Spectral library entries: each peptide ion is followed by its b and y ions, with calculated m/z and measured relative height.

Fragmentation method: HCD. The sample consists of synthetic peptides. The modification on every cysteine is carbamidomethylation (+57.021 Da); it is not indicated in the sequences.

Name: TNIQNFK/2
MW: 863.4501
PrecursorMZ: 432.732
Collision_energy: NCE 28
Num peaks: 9
147.113 310 y1
216.098 859 b2
294.181 218 y2
325.187 100 y5²⁺
329.182 97 b3
408.224 435 y3
536.283 571 y4
649.367 999 y5
763.410 303 y6

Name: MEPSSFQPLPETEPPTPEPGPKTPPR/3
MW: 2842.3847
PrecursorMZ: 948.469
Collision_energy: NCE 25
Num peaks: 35
261.090 214 b2
358.143 12 b3
369.224 40 y3
425.251 98 y8²⁺
445.175 18 b4
470.272 6 y4
532.207 26 b5
538.298 76 y10²⁺
637.349 10 y12²⁺
679.276 60 b6
685.875 503 y13²⁺
695.420 5 y6
750.396 18 y14²⁺
800.920 38 y15²⁺
807.334 185 b7
849.494 69 y8
865.441 14 y16²⁺
904.387 10 b8
913.968 446 y17²⁺
970.510 51 y18²⁺
1017.471 66 b9
1019.036 999 y19²⁺
1075.589 87 y10
1083.066 140 y20²⁺
1156.600 141 y21²⁺
1176.637 9 y11
1200.116 75 y22²⁺
1243.632 69 y23²⁺
1273.690 24 y12
1292.158 410 y24²⁺
1356.679 10 y25²⁺
1370.743 82 y13
1473.657 32 b13
1499.785 10 y14
1826.928 8 y17

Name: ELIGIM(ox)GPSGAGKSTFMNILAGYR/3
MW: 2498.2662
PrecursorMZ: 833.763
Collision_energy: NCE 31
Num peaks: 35
175.119 280 y1
243.134 999 b2
356.218 114 b3
413.239 298 b4
466.241 525 y4
526.324 64 b5
579.325 708 y5
673.359 46 b6
692.409 207 y6
700.871 65 y12²⁺
729.382 90 y13²⁺
730.380 38 b7
764.901 31 y14²⁺
793.411 124 y15²⁺
806.452 493 y7
836.927 90 y16²⁺
885.454 474 y17²⁺
913.965 939 y18²⁺
914.465 915 b9
937.492 426 y8
960.982 30 b19²⁺
987.482 523 y19²⁺
1044.024 73 y20²⁺
1072.535 529 y21²⁺
1084.561 329 y9
1129.077 119 y22²⁺
1185.609 231 y10
1185.619 231 y23²⁺
1272.641 595 y11
1400.735 58 y12
1457.757 230 y13
1528.794 43 y14
1585.816 80 y15
1672.848 47 y16
1826.922 36 y18

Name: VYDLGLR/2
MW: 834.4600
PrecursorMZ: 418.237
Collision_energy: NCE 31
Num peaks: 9
175.119 90 y1
263.139 66 b2
288.203 11 y2
345.224 132 y3
368.703 10 y6²⁺
378.166 56 b3
458.309 485 y4
573.336 999 y5
736.399 522 y6

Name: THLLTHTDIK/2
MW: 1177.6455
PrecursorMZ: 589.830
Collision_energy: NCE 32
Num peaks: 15
147.113 252 y1
239.114 999 b2
260.197 347 y2
352.198 502 b3
375.224 40 y3
460.235 311 b8²⁺
465.282 52 b4
476.271 117 y4
539.306 193 y9²⁺
566.330 107 b5
613.330 161 y5
714.378 263 y6
827.462 398 y7
919.463 215 b8
940.546 704 y8